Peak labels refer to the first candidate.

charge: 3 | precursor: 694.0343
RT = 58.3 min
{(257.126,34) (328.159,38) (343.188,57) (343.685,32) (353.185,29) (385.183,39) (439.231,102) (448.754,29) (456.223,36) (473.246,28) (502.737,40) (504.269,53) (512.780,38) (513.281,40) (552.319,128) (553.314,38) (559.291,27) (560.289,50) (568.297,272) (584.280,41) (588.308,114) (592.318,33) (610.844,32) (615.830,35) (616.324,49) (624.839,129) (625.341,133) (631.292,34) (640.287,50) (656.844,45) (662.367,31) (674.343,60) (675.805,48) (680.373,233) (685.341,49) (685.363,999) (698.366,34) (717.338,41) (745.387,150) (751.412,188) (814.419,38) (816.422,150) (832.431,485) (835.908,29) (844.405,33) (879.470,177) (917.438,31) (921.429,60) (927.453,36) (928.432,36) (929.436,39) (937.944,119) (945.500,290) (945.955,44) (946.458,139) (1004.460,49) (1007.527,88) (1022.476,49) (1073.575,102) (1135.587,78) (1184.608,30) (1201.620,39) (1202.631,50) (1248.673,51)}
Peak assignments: 588.308 y5; 685.363 y6; 343.188 y6++; 832.431 y7; 1073.575 y9; 439.231 b4; 552.319 b5; 680.373 b6; 751.412 b7; 879.470 b8; 1007.527 b9; 504.269 b9++; 1135.587 b10; 568.297 b10++; 1248.673 b11; 624.839 b11++; 698.366 b12++; 513.281 y4-H2O; 814.419 y7-H2O; 1184.608 y10-NH3; 592.318 y10-H2O++; 662.367 b6-H2O; 559.291 b10-H2O++; 615.830 b11-H2O++; 616.324 b11-NH3++; 257.126 internal QQ; 328.159 internal QAQ; 385.183 internal QQQ; 456.223 internal QAQQ; 625.341 b11++ iso1
Peptide call: HSTLLQAQQQLFPGNELR (0.99)
PTMs: none | Formula: C91H146N28O28 | Calculated mass: 2079.0861 Da | Precursor error: -2.4 ppm | Backbone bonds with an ion: 10 of 17 | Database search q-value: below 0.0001 | Measured neutral mass: 2079.081 Da | Order taken from the database: H1-L4, G14-R18

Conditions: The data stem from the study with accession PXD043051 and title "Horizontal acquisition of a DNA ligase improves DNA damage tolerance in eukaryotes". The sample analysed here came from Adineta vaga. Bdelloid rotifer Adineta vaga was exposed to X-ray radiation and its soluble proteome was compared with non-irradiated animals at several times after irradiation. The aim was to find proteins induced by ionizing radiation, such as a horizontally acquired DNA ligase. The sample: material: whole animal soluble protein extract. Proteins were subjected to digestion with trypsin. The instrument used was timsTOF Pro.